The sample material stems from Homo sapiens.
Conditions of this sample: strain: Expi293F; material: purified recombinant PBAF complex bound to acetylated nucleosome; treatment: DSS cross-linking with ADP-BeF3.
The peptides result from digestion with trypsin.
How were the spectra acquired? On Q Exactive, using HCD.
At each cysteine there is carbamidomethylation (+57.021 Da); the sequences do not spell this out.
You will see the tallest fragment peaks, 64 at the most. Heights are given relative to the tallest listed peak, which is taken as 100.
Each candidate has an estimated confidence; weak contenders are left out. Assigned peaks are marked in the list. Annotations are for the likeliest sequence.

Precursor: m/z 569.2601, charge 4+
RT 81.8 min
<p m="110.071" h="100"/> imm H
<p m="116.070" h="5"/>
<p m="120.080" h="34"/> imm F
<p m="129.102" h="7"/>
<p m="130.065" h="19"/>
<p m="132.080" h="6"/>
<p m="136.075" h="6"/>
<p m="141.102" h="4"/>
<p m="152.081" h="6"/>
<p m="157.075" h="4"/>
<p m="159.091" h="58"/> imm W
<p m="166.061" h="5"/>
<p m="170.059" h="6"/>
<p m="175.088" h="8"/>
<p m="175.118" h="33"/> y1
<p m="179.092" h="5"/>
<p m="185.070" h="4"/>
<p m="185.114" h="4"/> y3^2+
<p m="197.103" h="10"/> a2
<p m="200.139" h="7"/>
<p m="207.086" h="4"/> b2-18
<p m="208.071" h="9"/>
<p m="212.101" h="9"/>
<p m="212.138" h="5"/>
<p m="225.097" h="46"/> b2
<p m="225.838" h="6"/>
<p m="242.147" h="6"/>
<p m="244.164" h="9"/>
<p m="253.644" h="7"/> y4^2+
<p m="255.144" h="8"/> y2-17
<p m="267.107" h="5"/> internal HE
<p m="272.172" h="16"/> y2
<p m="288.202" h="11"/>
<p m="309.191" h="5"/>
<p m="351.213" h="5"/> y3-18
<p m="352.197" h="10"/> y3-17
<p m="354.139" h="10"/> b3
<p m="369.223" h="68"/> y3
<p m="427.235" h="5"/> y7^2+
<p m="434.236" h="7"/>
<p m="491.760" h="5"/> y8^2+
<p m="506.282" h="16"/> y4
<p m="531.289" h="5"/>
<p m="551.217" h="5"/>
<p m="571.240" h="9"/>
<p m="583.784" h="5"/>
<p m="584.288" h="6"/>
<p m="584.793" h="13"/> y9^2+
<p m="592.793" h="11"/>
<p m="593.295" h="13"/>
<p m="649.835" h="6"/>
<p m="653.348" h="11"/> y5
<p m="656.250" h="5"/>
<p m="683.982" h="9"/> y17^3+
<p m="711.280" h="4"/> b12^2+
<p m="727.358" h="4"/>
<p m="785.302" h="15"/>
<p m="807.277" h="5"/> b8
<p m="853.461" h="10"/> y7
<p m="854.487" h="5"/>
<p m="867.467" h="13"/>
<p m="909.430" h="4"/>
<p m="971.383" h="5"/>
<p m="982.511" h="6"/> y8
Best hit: SHEGTSGEWIWESLFHPPR with a sodium ion in place of a proton (+21.982 Da); the site is not settled
Confidence: high
Organism: Homo sapiens | Measured neutral mass: 2273.011 Da